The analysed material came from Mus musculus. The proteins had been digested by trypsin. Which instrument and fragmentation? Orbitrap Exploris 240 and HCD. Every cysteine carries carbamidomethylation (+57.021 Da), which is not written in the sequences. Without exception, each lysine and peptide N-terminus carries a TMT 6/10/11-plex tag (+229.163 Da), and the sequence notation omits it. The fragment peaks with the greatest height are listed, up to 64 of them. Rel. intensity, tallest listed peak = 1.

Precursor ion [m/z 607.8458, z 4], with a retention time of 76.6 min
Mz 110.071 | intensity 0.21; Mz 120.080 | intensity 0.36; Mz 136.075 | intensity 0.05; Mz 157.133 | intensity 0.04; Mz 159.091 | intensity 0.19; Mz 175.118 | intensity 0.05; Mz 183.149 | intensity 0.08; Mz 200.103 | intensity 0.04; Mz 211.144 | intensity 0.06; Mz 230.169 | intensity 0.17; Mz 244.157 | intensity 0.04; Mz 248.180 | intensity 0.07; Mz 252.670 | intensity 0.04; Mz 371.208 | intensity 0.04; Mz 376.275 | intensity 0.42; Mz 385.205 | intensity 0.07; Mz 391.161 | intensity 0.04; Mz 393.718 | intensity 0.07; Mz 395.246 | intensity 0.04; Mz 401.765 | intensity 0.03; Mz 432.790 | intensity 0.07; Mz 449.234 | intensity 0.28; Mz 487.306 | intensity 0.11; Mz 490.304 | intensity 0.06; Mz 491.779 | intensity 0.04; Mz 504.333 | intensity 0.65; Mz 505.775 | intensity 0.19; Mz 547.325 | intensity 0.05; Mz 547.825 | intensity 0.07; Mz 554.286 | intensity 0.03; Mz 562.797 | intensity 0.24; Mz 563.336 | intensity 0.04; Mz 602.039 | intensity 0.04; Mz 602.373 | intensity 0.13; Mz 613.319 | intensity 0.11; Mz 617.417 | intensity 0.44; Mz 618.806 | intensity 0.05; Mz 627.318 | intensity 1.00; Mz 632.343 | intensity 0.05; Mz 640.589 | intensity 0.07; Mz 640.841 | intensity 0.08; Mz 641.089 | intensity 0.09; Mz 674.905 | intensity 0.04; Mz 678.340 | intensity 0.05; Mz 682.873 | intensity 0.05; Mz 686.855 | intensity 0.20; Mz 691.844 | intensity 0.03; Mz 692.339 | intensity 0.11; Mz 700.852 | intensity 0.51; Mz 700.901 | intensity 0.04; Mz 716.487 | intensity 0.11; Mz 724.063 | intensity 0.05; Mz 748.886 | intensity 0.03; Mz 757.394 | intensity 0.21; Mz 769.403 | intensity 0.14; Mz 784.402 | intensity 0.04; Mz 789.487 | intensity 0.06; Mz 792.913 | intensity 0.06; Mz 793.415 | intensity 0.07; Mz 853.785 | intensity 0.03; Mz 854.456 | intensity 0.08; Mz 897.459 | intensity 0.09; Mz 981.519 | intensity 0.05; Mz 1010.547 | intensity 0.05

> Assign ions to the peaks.
376.275 y1 +K, 504.333 y2 +Q, 252.670 y2 2+, 617.417 y3 +L, 716.487 y4 +V, 632.343 b4, 769.403 b5 +H, 385.205 b5 2+, 897.459 b6 +Q, 449.234 b6 2+, 1010.547 b7 +L, 505.775 b7 2+, 562.797 b8 2+ +N, 627.318 b9 2+ +E, 700.852 b10 2+ +F, 757.394 b11 2+ +L, 792.913 b12 2+ +A, 487.306 y2-NH3, 244.157 y2-NH3 2+, 700.901 y10-H2O 2+, 554.286 b8-NH3 2+, 618.806 b9-NH3 2+, 691.844 b10-H2O 2+, 692.339 b10-NH3 2+, 748.886 b11-NH3 2+, 784.402 b12-NH3 2+, 200.103 int AQ, 391.161 int NEF, 110.071 imm. H, 120.080 imm. F, 230.169 tag ion, 793.415 b12 2+ isotope

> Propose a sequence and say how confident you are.
DLSSHQLNEFLAQVLQK
Conf.: 0.99

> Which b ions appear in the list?
b4, b5, b6, b7, b8, b9, b10, b11 and b12.

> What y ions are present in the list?
y1, y2, y3 and y4.